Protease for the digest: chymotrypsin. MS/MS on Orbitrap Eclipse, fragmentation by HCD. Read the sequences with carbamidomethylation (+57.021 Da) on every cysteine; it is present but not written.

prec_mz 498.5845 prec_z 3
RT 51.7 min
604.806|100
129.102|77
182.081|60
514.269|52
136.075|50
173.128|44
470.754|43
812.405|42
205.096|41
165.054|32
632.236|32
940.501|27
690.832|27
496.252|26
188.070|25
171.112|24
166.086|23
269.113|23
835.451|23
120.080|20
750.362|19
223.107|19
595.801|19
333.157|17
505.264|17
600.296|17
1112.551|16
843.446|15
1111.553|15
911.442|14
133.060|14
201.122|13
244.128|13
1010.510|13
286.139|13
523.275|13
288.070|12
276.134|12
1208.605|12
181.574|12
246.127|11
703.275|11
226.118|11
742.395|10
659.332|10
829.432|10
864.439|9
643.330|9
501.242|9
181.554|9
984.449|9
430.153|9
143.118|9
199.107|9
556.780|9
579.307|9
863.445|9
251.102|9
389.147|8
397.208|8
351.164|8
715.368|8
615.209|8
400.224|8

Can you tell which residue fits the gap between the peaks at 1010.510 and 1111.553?
Subtraction gives 101.043, which matches the residue mass of threonine (T) (101.048).

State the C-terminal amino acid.
Tyrosine, i.e. Y.

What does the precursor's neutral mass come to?
The calculation (m/z − 1.00728) × 3 returns 1492.732 Da.

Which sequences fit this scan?
IGDPTVRWGDKSY - 99%

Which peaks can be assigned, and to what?
136.075 → Imm-Y
143.118 → a2
171.112 → b2
182.081 → y1
199.107 → y3^2
251.102 → y2-18
269.113 → y2
286.139 → b3
397.208 → y3
595.801 → y10-18^2
604.806 → y10^2
690.832 → y12^2
911.442 → y7
1010.510 → y8
1111.553 → y9
1112.551 → y9 isotope
1208.605 → y10

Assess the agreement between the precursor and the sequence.
Computed m/z 498.5843, giving +0.4 ppm error.

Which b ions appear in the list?
b2 and b3.